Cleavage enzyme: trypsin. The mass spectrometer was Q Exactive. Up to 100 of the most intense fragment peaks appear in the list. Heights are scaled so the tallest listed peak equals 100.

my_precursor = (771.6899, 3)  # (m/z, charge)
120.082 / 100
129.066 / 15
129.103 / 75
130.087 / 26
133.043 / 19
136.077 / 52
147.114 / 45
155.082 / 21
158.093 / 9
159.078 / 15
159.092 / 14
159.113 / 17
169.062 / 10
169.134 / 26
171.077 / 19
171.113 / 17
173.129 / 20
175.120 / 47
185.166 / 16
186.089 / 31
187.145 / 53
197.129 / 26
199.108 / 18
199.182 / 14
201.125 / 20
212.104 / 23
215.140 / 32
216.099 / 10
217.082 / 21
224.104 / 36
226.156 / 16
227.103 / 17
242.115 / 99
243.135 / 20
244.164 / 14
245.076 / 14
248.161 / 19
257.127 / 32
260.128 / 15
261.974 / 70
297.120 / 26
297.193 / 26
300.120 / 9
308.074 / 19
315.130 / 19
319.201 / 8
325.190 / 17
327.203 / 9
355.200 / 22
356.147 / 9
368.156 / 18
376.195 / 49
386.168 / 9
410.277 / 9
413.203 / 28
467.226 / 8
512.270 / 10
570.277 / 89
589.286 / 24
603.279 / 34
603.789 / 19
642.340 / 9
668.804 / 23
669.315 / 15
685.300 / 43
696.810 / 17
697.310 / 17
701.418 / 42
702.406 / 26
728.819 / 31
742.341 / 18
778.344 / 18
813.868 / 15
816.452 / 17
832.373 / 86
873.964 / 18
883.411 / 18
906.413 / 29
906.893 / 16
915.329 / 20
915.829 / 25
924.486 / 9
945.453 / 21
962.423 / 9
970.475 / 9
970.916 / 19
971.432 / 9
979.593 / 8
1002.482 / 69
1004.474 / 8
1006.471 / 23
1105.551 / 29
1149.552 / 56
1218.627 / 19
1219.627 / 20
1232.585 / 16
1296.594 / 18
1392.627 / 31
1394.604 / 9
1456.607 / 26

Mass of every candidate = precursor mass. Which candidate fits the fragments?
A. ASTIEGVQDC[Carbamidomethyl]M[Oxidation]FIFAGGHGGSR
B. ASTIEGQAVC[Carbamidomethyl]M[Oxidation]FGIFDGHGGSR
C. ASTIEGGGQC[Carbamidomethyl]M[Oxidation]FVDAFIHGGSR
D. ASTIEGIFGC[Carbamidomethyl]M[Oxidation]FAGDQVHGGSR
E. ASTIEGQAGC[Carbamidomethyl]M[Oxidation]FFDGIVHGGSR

B
Ion matches (b and y): 9 for A, 18 for B, 7 for C, 7 for D and 9 for E.

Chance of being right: 99%
Peak annotations: 120.082 = F immonium, 133.043 = C(cam) immonium, 158.093 = y1-NH3, 159.078 = b2, 175.120 = y1, 242.115 = b3-H2O, 257.127 = y5 2+, 260.128 = b3, 297.120 = internal EGQ-H2O, 315.130 = internal EGQ, 355.200 = b4-H2O, 376.195 = y4, 386.168 = internal EGQA, 570.277 = y6, 669.315 = b7-H2O, 685.300 = y7, 696.810 = y13-CH4SO 2+, 697.310 = y13-CH4SO 2+ isotope, 728.819 = y13 2+, 778.344 = y14 2+, 813.868 = y15 2+, 832.373 = y8, 906.413 = y17 2+, 945.453 = y9, 962.423 = y18-NH3 2+, 970.916 = y18 2+, 1002.482 = y10, 1149.552 = y11, 1232.585 = y12-CH4SO, 1296.594 = y12, 1392.627 = y13-CH4SO, 1456.607 = y13